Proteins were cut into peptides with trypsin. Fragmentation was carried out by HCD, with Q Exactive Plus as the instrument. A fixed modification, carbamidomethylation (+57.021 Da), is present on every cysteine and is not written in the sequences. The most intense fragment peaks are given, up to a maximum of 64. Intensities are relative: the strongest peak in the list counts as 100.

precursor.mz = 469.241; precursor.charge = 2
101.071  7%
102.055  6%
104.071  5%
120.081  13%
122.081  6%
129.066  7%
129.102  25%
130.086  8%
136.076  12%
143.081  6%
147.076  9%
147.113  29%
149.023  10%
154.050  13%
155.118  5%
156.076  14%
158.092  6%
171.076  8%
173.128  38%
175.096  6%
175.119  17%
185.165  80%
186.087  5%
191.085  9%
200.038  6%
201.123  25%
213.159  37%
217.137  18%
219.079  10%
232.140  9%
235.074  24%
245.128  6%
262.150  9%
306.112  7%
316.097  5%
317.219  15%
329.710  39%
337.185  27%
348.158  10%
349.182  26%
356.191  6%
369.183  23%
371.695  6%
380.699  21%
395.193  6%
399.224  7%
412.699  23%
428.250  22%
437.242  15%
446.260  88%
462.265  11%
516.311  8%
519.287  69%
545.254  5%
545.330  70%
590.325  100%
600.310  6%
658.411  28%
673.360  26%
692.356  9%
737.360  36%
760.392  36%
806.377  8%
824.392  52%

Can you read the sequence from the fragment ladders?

Precursor: m/z 469.241; charge: 2+; neutral mass: 936.467 Da.

Series: y; read from: C-terminus; start: water plus a proton (19.018):
y1 175.119: +156.101 = R
y2 262.150: +87.031 = S
y3 349.182: +87.032 = S
y4 462.265: +113.083 = L/I
y5 519.287: +57.022 = G
y6 590.325: +71.038 = A
y7 737.360: +147.035 = M(+15.99)
y8 824.392: +87.032 = S
MH+ - last y ion: 113.08 = L/I

b series from the N-terminal end, starting value H+ (1.007):
b2 201.123: +200.116 = a gap that could be L/I + S, or T + V
b3 348.158: +147.035 = M(+15.99)

The peptide matched here is ISM(+15.99)AGLSSR; its mass is calculated as 936.470 Da. The masses do not tell L from I, so that choice is not read from the ladders.

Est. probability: 0.99
Peak annotations:
| m/z | ion |
|---|---|
| 175.119 | y(1) |
| 262.150 | y(2) |
| 349.182 | y(3) |
| 462.265 | y(4) |
| 519.287 | y(5) |
| 590.325 | y(6) |
| 737.360 | y(7) |
| 369.183 | y(7)(2+) |
| 824.392 | y(8) |
| 412.699 | y(8)(2+) |
| 201.123 | b(2) |
| 348.158 | b(3) |
| 158.092 | y(1)-17 |
| 673.360 | y(7)-64 |
| 337.185 | y(7)-64(2+) |
| 760.392 | y(8)-64 |
| 806.377 | y(8)-18 |
| 380.699 | y(8)-64(2+) |
| 173.128 | a(2) |
| 437.242 | parent-64(2+) |
| 306.112 | internal SM(+15.99)A |